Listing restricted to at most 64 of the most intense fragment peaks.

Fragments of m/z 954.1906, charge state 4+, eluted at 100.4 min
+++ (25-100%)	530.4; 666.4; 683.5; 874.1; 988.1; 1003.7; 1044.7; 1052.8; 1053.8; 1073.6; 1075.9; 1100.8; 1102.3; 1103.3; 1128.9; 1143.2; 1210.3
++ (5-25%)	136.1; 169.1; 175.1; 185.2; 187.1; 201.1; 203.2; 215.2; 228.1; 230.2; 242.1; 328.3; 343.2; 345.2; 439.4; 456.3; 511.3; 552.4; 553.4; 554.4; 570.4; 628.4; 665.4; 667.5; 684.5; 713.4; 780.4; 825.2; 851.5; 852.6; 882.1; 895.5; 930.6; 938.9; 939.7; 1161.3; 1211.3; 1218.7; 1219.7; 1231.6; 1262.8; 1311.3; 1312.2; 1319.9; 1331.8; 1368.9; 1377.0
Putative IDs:
  QTLINIPALNDSDSEVEDISEIESNRSFS(+79.97)PEER, probability 40%
  QTLINIPALNDSDSEVEDIS(+79.97)EIESNRSFSPEER, probability 30%
  QTLINIPALNDSDSEVEDISEIES(+79.97)NRSFSPEER, probability 15%
  QTLINIPALNDSDSEVEDISEIESNRS(+79.97)FSPEER, probability 5%
Taxon: Mus musculus | Precursor neutral mass: 3812.733 Da
Marked peaks (first sequence): {"y17(2+)": 1052.8, "y18(2+)": 1102.3, "y17-98(2+)": 1003.7, "b6-17": 666.4, "b6": 683.5, "y27(3+)": 1044.7, "y20(2+)": 1210.3, "y4": 530.4, "y16(2+)": 988.1, "y14(2+)": 874.1, "y20-98(2+)": 1161.3, "y22(2+)": 1311.3, "b6-18": 665.4, "y1": 175.1, "y14-98(2+)": 825.2, "y15(2+)": 930.6, "b8": 851.5, "b6-17 M+1": 667.5, "b5": 570.4, "y21-98(2+)": 1218.7, "b5-17": 553.4, "b3": 343.2, "b12-18": 1262.8, "b2": 230.2, "b5-18 or y9-98(2+)": 552.4, "y23(2+)": 1368.9, "b6 M+1": 684.5, "b7": 780.4, "b4": 456.3}

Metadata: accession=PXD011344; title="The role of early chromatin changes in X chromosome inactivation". In terms of species, the sample is from Mus musculus. Recorded for this sample: strain: TX1072 female embryonic stem cell line or derived clone; material: embryonic stem cell nuclear extract; extract: anti-FLAG immunoprecipitation, on-bead digest. Protein cleavage by trypsin. Fragment spectra were generated by HCD and measured on Orbitrap Fusion. MS2 resolution: low (0.5 m/z tolerance).